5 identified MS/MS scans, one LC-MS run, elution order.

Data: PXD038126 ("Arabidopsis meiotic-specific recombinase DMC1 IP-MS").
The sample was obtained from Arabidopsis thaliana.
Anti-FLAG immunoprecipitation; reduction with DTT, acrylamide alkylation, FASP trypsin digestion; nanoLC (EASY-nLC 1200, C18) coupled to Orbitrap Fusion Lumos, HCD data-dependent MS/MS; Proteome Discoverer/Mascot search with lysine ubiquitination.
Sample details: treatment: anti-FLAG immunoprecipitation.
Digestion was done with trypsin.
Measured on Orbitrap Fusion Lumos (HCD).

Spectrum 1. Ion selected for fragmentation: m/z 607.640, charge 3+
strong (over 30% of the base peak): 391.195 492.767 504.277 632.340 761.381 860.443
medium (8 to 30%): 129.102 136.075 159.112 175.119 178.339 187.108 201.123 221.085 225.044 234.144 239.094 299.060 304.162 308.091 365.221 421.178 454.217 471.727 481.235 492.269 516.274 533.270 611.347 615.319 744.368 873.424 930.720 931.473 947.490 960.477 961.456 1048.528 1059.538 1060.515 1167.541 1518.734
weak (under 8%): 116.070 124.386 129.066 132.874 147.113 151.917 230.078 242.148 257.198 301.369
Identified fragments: y1 = 175.119; y2 = 304.162; y3 = 391.195; y4 = 504.277; y5 = 632.340; y6 = 761.381; y7 = 860.443; y8 = 947.490; y9 = 1048.528; b2 = 257.198; b2²⁺ = 129.102; b8 = 873.424; b9 = 960.477; b10 = 1059.538; y5-NH3 = 615.319; b9-H2O²⁺ = 471.727; internal AG = 129.066; internal SV-CO = 159.112; internal SV = 187.108; internal LS = 201.123
Proposed sequence: KKAGEEETSVEQLSER isolated at M+1
Posterior probability: 99%
Mods: none

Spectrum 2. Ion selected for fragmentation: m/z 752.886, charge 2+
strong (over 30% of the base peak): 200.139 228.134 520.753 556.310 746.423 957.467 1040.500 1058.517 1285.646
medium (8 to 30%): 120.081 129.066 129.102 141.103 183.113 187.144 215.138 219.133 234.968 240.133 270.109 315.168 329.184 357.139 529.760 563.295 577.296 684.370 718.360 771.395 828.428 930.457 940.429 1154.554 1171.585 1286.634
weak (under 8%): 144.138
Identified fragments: y2 = 219.133; b5 = 556.310; b7 = 684.370; b8 = 771.395; b9 = 828.428; b10 = 957.467; b11 = 1058.517; b11²⁺ = 529.760; b12 = 1171.585; b13 = 1285.646; y3-H2O = 315.168; y10-H2O = 930.457; b2-NH3 = 240.133; b10-NH3 = 940.429; b11-H2O = 1040.500; b11-H2O²⁺ = 520.753; b12-NH3 = 1154.554; b12-H2O²⁺ = 577.296; internal GA = 129.066; internal TI-CO = 187.144; internal IN-CO = 200.139; internal TI = 215.138; internal IN = 228.134; internal TIN = 329.184
Proposed sequence: KQALDGASGETINLS isolated at M+1
Posterior probability: 99%
Mods: none

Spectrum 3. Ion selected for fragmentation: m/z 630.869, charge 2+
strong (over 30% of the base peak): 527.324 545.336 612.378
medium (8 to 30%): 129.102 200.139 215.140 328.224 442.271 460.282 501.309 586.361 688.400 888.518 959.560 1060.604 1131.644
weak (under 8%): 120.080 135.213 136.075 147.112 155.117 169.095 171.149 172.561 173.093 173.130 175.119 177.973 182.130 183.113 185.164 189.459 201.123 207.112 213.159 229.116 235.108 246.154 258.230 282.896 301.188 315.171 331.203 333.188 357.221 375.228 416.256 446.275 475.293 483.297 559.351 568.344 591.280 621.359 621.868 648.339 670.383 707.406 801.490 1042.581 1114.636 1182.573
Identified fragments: y1 = 175.119; y3 = 333.188; y4 = 446.275; y5 = 559.351; y6 = 688.400; y7 = 801.490; y8 = 888.518; y9 = 959.560; y10 = 1060.604; y11 = 1131.644; b2 = 200.139; b3 = 301.188; y6-H2O = 670.383; y10-H2O = 1042.581; b2-H2O = 182.130; b2-NH3 = 183.113; p-H2O²⁺ = 621.359; p-NH3²⁺ = 621.868
Proposed sequence: KATASLEILGTR isolated at M+1
Posterior probability: 99%
Mods: none

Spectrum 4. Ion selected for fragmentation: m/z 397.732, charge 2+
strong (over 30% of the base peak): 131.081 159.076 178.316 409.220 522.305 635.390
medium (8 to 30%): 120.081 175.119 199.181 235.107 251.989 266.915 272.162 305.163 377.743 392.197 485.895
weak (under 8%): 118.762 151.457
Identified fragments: y1 = 175.119; y3 = 409.220; y4 = 522.305; y5 = 635.390; b2 = 159.076; b3 = 272.162; y2-NH3 = 305.163; y3-NH3 = 392.197; a2 = 131.081; internal SF = 235.107; imm F = 120.081
Proposed sequence: SALLSFR isolated at M+1
Posterior probability: 98%
Mods: none

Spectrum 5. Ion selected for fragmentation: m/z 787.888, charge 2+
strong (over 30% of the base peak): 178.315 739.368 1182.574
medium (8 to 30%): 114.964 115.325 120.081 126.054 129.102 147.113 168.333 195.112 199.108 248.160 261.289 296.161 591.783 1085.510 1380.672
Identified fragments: y1 = 147.113; y2 = 248.160; y10 = 1182.574; y10²⁺ = 591.783; y12 = 1380.672; y13²⁺ = 739.368; b2 = 195.112; b10 = 1085.510; y1-H2O = 129.102; internal PT = 199.108; internal PPT = 296.161; imm F = 120.081
Proposed sequence: PPPTPFFDADELTK
Posterior probability: 90%
Mods: none